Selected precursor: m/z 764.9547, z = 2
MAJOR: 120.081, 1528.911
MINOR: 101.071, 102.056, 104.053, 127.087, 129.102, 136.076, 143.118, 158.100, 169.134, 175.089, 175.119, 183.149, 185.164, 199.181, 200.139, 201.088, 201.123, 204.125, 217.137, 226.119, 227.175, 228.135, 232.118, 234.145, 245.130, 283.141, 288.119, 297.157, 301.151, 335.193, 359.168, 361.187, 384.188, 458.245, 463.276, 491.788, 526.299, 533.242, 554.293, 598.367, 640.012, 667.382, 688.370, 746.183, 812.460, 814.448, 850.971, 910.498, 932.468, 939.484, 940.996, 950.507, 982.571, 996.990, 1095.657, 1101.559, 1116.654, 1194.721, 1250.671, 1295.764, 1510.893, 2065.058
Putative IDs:
  RSDLQLVLGLVTSK [0.90]
Precursor error: -2.3 ppm; Matched intensity: 44%; Cleavages seen: 7 of 13; Source protein: Uncharacterized protein YxjG (yxjG, P42318); Residues: 301-314; Protein's organism: Bacillus subtilis; Order not shown by the fragments: R1-D3, L4-V7, S13-K14
Peak assignments: 101.071: Imm-Q | 129.102: y1-H2O | 234.145: y2 | 335.193: y3 | 359.168: b3 | 463.276: b8^2 | 491.788: b9^2 | 812.460: b7 | 982.571: b9 | 1095.657: b10 | 1194.721: b11 | 1295.764: b12 | 1528.911: parent

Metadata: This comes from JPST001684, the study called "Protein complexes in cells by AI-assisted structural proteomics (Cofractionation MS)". Species sampled: Bacillus subtilis subsp. subtilis str. 168. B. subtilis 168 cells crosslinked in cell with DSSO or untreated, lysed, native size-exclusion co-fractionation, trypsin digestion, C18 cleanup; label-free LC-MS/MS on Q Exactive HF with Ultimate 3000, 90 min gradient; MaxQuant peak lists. Sample details: strain: 168. Protein cleavage by trypsin.